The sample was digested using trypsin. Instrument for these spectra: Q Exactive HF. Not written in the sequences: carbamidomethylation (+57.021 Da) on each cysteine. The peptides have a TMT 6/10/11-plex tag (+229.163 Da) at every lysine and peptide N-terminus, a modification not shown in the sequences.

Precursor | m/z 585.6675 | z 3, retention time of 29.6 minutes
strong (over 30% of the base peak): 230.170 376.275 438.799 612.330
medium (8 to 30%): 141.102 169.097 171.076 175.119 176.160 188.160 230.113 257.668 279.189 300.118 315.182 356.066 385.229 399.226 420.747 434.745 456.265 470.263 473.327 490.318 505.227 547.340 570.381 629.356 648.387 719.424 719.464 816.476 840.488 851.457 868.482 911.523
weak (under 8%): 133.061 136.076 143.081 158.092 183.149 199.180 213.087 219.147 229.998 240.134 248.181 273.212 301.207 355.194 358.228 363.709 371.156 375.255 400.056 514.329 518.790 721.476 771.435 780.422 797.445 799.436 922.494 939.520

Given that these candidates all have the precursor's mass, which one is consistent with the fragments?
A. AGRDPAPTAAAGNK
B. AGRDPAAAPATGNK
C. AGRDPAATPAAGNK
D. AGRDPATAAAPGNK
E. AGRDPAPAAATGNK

(B)
Match counts for b and y ions: 12 for A, 20 for B, 14 for C, 12 for D and 15 for E.

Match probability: 99%
Assignments:
  141.102 internal-PA-CO
  143.081 internal-AA
  169.097 internal-PA
  213.087 internal-DP
  230.113 internal-ATG
  230.170 intact tag
  240.134 internal-PAA
  257.668 b3(2+)
  273.212 a1
  301.207 b1
  315.182 b4(2+)
  355.194 b5-NH3(2+)
  358.228 b2
  363.709 b5(2+)
  376.275 y1
  399.226 b6(2+)
  434.745 b7(2+)
  470.263 b8(2+)
  490.318 y2
  514.329 b3
  518.790 b9(2+)
  547.340 y3
  612.330 b4-NH3
  629.356 b4
  648.387 y4
  719.424 y5
  780.422 b6-NH3
  797.445 b6
  816.476 y6
  840.488 a7
  851.457 b7-NH3
  868.482 b7
  911.523 a8
  922.494 b8-NH3
  939.520 b8